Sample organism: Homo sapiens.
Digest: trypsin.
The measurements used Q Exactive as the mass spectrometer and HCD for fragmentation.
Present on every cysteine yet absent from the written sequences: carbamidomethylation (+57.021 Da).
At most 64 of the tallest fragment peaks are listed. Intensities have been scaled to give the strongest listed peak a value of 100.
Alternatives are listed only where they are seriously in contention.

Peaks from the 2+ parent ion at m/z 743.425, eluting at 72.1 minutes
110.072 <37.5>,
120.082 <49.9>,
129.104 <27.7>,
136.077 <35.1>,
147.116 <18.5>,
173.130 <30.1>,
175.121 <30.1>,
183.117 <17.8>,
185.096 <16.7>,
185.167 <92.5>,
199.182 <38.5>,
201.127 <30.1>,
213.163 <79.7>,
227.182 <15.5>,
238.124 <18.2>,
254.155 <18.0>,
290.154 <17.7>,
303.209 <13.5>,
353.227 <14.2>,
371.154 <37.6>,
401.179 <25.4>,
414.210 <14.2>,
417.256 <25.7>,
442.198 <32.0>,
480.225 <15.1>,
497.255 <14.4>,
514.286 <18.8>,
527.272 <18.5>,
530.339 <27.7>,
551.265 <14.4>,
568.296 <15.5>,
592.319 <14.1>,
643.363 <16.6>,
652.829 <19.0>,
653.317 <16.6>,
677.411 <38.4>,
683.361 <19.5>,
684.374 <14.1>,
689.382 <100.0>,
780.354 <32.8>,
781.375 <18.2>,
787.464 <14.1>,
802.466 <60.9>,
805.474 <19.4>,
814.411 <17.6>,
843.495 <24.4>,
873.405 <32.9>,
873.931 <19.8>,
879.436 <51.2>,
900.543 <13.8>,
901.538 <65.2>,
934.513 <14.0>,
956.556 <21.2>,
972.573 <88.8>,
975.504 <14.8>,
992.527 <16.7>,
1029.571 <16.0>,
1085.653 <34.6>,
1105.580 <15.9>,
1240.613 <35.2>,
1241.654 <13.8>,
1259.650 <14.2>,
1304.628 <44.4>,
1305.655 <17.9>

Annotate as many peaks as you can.
175.121 y1
592.319 y6
689.382 y7
802.466 y8
901.538 y9
972.573 y10
1085.653 y11
401.179 b4
684.374 b7
290.154 internal-AFA
120.082 imm. F

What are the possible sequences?
TGNQLAVLPAGAFAR
How sure: 0.99
Runners-up: none found

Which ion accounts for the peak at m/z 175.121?
Assignment for m/z 175.121: y1, i.e. the last residue (R), charge 1+.